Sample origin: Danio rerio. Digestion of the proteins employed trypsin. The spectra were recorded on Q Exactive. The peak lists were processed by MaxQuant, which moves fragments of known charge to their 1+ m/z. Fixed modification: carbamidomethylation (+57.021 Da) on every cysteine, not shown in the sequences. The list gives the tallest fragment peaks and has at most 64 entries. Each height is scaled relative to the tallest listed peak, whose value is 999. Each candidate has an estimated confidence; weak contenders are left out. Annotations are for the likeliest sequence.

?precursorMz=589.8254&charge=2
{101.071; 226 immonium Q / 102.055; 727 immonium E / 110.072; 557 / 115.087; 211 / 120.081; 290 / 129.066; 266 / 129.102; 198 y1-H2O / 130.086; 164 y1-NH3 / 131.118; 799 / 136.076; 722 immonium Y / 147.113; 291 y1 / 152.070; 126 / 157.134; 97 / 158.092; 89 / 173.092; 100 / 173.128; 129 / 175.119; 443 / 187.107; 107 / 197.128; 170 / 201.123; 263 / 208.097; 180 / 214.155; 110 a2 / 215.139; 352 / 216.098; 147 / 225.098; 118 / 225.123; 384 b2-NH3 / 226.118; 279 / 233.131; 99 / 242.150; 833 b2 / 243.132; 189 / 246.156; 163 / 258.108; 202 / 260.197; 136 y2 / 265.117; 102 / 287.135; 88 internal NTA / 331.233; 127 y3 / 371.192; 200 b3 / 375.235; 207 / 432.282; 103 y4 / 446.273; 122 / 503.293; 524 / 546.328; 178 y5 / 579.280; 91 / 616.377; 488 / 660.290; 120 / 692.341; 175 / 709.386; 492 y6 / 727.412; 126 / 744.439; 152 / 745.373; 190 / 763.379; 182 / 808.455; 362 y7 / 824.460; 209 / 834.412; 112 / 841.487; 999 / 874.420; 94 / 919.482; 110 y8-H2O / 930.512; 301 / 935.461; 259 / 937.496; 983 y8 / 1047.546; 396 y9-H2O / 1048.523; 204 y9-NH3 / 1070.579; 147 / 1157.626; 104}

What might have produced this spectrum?
1. LQEVYNTAIK (firm, 99%)

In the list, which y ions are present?
y1, y2, y3, y4, y5, y6, y7 and y8.